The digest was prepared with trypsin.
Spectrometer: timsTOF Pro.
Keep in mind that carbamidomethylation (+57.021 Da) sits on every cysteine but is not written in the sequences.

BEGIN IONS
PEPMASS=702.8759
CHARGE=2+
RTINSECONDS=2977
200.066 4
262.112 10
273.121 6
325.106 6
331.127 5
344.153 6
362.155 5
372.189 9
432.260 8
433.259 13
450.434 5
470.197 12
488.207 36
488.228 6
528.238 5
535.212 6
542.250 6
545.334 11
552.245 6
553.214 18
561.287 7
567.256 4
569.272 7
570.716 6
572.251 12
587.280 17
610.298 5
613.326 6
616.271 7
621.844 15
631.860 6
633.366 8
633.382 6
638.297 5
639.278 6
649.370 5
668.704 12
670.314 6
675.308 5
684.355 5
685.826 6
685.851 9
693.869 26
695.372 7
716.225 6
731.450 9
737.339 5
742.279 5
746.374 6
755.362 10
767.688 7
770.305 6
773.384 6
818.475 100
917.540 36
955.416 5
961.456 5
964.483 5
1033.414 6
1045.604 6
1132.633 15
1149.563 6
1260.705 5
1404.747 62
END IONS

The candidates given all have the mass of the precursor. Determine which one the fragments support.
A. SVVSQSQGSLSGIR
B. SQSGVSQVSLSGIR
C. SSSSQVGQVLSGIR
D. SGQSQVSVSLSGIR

D = SGQSQVSVSLSGIR.

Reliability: firm, 99%
Fragment matches: 273.121: b3, 432.260: y4, 470.197: b5-H2O, 488.207: b5, 545.334: y5, 569.272: b6-H2O, 587.280: b6, 621.844: y12-H2O^2, 693.869: p-H2O^2, 731.450: y7, 755.362: b8-H2O, 773.384: b8, 818.475: y8, 917.540: y9, 1045.604: y10, 1132.633: y11, 1260.705: y12, 1404.747: p